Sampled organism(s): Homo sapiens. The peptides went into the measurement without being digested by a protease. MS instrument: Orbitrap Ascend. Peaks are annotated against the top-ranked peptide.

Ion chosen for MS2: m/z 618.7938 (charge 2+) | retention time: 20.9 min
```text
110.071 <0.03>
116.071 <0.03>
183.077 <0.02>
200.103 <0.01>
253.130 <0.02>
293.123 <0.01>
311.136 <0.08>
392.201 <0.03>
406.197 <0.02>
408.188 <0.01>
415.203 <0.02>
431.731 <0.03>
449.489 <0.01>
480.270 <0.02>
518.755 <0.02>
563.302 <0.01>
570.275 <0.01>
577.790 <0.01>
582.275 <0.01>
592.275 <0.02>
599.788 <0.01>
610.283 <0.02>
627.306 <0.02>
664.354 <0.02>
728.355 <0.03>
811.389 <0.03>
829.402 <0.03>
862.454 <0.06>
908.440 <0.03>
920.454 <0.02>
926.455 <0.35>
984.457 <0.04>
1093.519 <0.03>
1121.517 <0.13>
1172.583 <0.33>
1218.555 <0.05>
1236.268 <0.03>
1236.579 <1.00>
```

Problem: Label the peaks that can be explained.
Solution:
| m/z | ion |
|---|---|
| 1236.579 | p |
| 926.455 | y(8) |
| 1121.517 | b(10) |
| 311.136 | b(3) |
| 862.454 | y(8)-CH4SO |
| 984.457 | b(9) |
| 1093.519 | a(10) |
| 728.355 | y(6) |
| 116.071 | y(1) |
| 829.402 | y(7) |
| 110.071 | immonium H |
| 908.440 | y(8)-H2O |
| 392.201 | y(3)-NH3 |
| 811.389 | y(7)-H2O |
| 183.077 | b(2) |
| 480.270 | y(4) |
| 664.354 | y(6)-CH4SO |
| 406.197 | y(7)-H2O++ |
| 253.130 | y(2) |
| 415.203 | y(7)++ |
| 610.283 | b(6) |
| 592.275 | b(6)-H2O |
| 518.755 | y(9)-H2O++ |
| 627.306 | y(5) |
| 920.454 | b(9)-CH4SO |
| 563.302 | y(5)-CH4SO |
| 408.188 | b(4) |
| 293.123 | b(3)-H2O |

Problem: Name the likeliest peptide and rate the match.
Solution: [Gln->pyro-Glu]-QAQPTTM[Oxidation]ARHP
Probability correct: 99%